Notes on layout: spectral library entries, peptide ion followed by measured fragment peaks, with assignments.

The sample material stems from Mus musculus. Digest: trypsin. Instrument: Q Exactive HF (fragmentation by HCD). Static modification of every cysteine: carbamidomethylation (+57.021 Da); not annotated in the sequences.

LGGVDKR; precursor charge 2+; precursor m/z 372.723
110.072 / 568, 120.081 / 6426
129.066 / 645, 129.103 / 3923
130.086 / 683, 143.118 / 333 a_2
147.113 / 1096, 158.093 / 722 y_1-NH3
171.113 / 388 b_2, 175.119 / 5503 y_1
196.145 / 6426, 197.129 / 1562
199.181 / 1548, 209.092 / 311
224.140 / 3843, 226.119 / 764
227.176 / 319, 233.165 / 928
235.119 / 485, 244.129 / 425
251.150 / 306, 260.197 / 510
268.996 / 292, 270.975 / 485
285.010 / 2203, 285.203 / 287 y_2-H2O
286.188 / 905 y_2-NH3, 287.006 / 4199
287.669 / 577 y_5^2+, 303.214 / 10000 y_2
316.180 / 589 y_6^2+, 355.070 / 1287
357.067 / 1696, 401.215 / 532 y_3-NH3
418.241 / 2573 y_3, 517.310 / 328 y_4
541.314 / 382, 574.332 / 1019 y_5
599.341 / 409, 631.353 / 4065 y_6
Estimated confidence: 0.99

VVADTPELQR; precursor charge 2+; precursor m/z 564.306
110.072 / 1636, 116.071 / 870
120.081 / 789, 129.103 / 1543
130.050 / 595, 130.087 / 605
136.076 / 792, 141.066 / 969
158.093 / 1071 y_1-NH3, 159.077 / 651
171.077 / 853, 171.113 / 627 int VA
171.149 / 10000 a_2, 175.119 / 3931 y_1
199.108 / 529 int TP, 199.144 / 4409 b_2
212.103 / 693, 217.082 / 782 int DT
227.103 / 989 int PE, 251.150 / 579
269.124 / 517, 286.151 / 619 y_2-NH3
288.119 / 829 int ADT, 289.162 / 1078
303.310 / 533, 399.235 / 499 y_3-NH3
416.262 / 1925 y_3, 545.306 / 599 y_4
642.358 / 5503 y_5, 670.333 / 976
699.380 / 1956, 741.366 / 531
743.406 / 6509 y_6, 798.391 / 1346
858.434 / 2275 y_7, 885.443 / 579
899.439 / 498, 911.457 / 742 y_8-H2O
929.470 / 7642 y_8, 1028.537 / 692 y_9
Estimated confidence: 0.99